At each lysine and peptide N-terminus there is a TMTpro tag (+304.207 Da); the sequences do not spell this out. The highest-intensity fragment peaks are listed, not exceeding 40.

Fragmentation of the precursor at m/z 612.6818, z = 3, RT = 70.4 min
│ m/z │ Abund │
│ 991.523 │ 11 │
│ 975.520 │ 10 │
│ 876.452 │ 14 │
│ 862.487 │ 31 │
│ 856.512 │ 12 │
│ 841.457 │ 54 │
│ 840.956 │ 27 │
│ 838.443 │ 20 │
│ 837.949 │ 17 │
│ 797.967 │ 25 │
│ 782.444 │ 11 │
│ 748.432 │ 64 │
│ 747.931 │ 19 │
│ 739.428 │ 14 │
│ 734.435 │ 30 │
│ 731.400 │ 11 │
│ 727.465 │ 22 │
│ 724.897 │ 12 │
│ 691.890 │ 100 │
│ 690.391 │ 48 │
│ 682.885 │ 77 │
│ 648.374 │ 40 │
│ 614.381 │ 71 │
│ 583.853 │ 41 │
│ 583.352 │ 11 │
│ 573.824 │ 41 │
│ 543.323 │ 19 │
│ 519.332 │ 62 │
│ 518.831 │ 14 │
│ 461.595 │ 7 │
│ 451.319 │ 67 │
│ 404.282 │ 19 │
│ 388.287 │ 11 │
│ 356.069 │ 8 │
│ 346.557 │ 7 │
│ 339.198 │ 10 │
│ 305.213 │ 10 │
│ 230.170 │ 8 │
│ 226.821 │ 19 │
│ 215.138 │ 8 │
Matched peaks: 543.323: y5, 690.391: y6 +F, 876.452: y8 +AD, 975.520: y9 +V, 339.198: b3^2 +TRD, 748.432: b4 +A, 573.824: b8^2, 731.400: b4-17, 305.213: intact tag
Potential peptides:
* TRDALVADFPGLTR 90%
Mods: only the fixed ones | Precursor mass error: +0.5 ppm | Share of listed intensity explained: 21% | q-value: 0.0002

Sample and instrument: Digest: trypsin. The mass spectrometer was Orbitrap Fusion Lumos.